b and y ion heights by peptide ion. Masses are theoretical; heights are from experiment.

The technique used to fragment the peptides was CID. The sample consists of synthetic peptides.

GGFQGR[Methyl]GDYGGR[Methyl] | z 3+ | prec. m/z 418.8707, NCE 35
233.624 4 y4^2
246.156 2 y2
262.119 13 b3
303.178 16 y3
309.161 2 b6^2
390.177 12 b4
395.186 14 b8^2
404.707 4 y7^2
433.217 100 y8^2
466.241 12 y4
476.717 9 b9^2
497.247 79 y9^2
505.228 1 b10^2
570.781 18 y10^2
581.268 1 y5
638.289 4 y6
789.364 1 b8

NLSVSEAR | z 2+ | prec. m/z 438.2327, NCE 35
175.119 2 y1
228.134 32 b2
246.156 6 y2
315.166 9 b3
375.199 7 y3
381.211 5 y7^2
414.235 3 b4
462.231 26 y4
501.267 3 b5
561.299 23 y5
630.309 15 b6
648.331 100 y6

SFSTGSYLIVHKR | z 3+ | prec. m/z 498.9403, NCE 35
235.108 11 b2
536.817 5 y9^2
587.341 6 y10^2
630.857 100 y11^2

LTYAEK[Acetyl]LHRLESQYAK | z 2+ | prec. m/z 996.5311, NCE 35
381.213 8 y3
449.239 1 b4
509.272 3 y4
577.819 3 b9^2
578.282 6 b5
596.304 25 y5
634.362 4 b10^2
698.883 11 b11^2
707.894 9 y11^2
725.346 7 y6
742.399 8 b12^2
748.388 5 b6
772.415 5 y12^2
806.428 24 b13^2
807.934 11 y13^2
838.430 11 y7
861.472 5 b7
887.960 90 b14^2
889.465 18 y14^2
923.478 100 b15^2
939.989 7 y15^2
998.531 3 b8
1131.591 22 y9
1154.632 17 b9
1244.675 9 y10
1267.716 11 b10
1396.758 41 b11
1414.780 7 y11
1483.790 4 b12
1543.823 3 y12
1611.849 11 b13
1614.860 2 y13
1774.912 2 b14

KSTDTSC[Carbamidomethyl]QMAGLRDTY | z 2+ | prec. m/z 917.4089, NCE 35
283.129 1 y2
317.182 2 b3
432.209 25 b4
520.213 5 b9^2
527.753 1 y9^2
533.257 4 b5
554.257 24 y4
584.242 2 b11^2
607.768 2 y10^2
620.289 3 b6
640.784 1 b12^2
651.284 2 y11^2
667.341 10 y5
701.808 2 y12^2
718.835 23 b13^2
724.362 56 y6
759.322 4 y13^2
776.348 100 b14^2
780.319 5 b7
795.400 40 y7
809.845 2 y14^2
826.872 39 b15^2
853.361 27 y15^2
908.378 62 b8
926.440 25 y8
1039.418 12 b9
1054.499 16 y9
1110.455 22 b10
1167.477 3 b11
1214.529 18 y10
1280.561 15 b12
1301.561 28 y11
1402.609 68 y12
1436.662 2 b13
1517.636 10 y13
1618.684 12 y14
1705.716 21 y15

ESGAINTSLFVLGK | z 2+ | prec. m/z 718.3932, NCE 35
204.134 3 y2
274.103 2 b3
317.218 21 y3
345.140 6 b4
416.287 14 y4
458.225 10 b5
489.785 6 y9^2
546.327 6 y10^2
563.355 19 y5
572.267 5 b6
581.845 2 y11^2
610.356 3 y12^2
653.872 4 y13^2
673.315 3 b7
676.439 25 y6
760.347 6 b8
763.471 26 y7
864.519 39 y8
873.431 5 b9
978.562 100 y9
1020.500 2 b10
1091.646 30 y10
1119.568 5 b11
1162.683 2 y11
1219.704 4 y12
1232.652 6 b12
1289.674 2 b13

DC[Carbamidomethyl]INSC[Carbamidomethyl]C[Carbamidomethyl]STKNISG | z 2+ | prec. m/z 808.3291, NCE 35
276.065 2 b2
389.149 2 b3
390.198 2 y4
503.192 2 b4
518.293 2 y5
557.237 2 y10^2
590.224 2 b5
613.734 4 b10^2
614.258 4 y11^2
619.341 4 y6
670.800 32 y12^2
706.373 3 y7
727.297 100 b12^2
750.255 6 b6
770.813 37 b13^2
866.404 2 y8
997.317 1 b8
1026.434 2 y9
1098.365 2 b9
1113.466 4 y10
1226.460 7 b10
1227.509 4 y11
1340.593 4 y12
1453.587 1 b12

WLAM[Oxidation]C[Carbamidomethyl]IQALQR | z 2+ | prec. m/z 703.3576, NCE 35
300.171 17 b2
303.178 18 y2
371.208 12 b3
416.262 22 y3
444.740 2 y7^2
487.299 49 y4
518.243 20 b4
553.776 50 y9^2
610.318 12 y10^2
615.357 58 y5
678.274 6 b5
728.441 22 y6
791.358 18 b6
888.472 46 y7
919.416 21 b7
990.454 13 b8
1035.507 39 y8
1103.538 15 b9
1106.545 100 y9
1219.629 4 y10
1231.596 13 b10

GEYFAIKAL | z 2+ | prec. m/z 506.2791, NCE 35
187.071 8 b2
203.139 31 y2
331.234 83 y3
350.135 25 b3
405.213 6 b7^2
413.247 61 y7^2
440.732 50 b8^2
444.318 36 y4
497.203 72 b4
515.355 33 y5
568.240 31 b5
662.424 47 y6
681.324 100 b6
809.419 39 b7
825.487 31 y7
880.456 61 b8

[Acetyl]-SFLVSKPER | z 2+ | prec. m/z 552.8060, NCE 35
175.119 5 y1
277.118 22 b2
308.674 1 y5^2
358.208 9 y6^2
390.202 64 b3
401.214 36 y3
414.751 16 y7^2
488.285 20 y8^2
489.271 20 b4
529.309 21 y4
576.303 5 b5
616.341 100 y5
704.398 2 b6
715.410 64 y6
828.494 7 y7
930.493 4 b8

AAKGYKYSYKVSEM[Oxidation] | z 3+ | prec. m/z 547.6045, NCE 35
166.053 8 y1
271.176 3 b3
295.096 3 y2
310.182 4 b6^2
328.198 5 b4
382.128 19 y3
386.681 1 y6^2
391.713 17 b7^2
430.197 1 y7^2
435.229 4 b8^2
481.196 11 y4
491.261 16 b5
511.729 15 y8^2
516.761 19 b9^2
575.776 4 y9^2
580.809 5 b10^2
609.291 17 y5
619.356 27 b6
630.343 17 b11^2
657.308 9 y10^2
673.859 15 b12^2
685.818 100 y11^2
738.380 92 b13^2
749.866 57 y12^2
772.355 25 y6
782.420 4 b7
785.385 8 y13^2
859.387 36 y7
869.452 3 b8
1022.450 9 y8
1032.515 3 b9

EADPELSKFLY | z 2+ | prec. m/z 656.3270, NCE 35
201.087 1 b2
295.165 27 y2
316.114 12 b3
329.184 3 y5^2
413.167 2 b4
442.234 7 y3
498.774 58 y8^2
509.248 8 b9^2
542.209 13 b5
556.287 49 y9^2
565.790 100 b10^2
570.329 25 y4
591.806 2 y10^2
742.325 14 b7
770.445 18 y6
870.420 10 b8
899.487 2 y7
996.540 61 y8
1017.489 30 b9
1111.567 11 y9
1130.573 48 b10

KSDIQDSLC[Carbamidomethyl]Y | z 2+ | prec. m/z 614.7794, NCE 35
182.081 12 y1
331.161 2 b3
342.112 68 y2
444.245 32 b4
455.196 8 y3
524.242 100 b9^2
542.228 9 y4
572.304 27 b5
657.255 18 y5
687.331 18 b6
774.363 15 b7
785.313 19 y6
887.447 97 b8
898.398 2 y7
1013.424 1 y8
1047.478 86 b9

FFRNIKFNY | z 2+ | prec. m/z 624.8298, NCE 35
182.081 1 y1
295.144 3 b2
296.124 15 y2
403.737 6 b6^2
443.193 17 y3
451.245 10 b3
477.271 28 b7^2
477.761 13 y7^2
534.293 38 b8^2
551.296 4 y8^2
565.288 11 b4
571.287 21 y4
678.372 59 b5
684.372 2 y5
798.414 4 y6
806.467 100 b6
953.536 38 b7
954.516 19 y7
1067.578 2 b8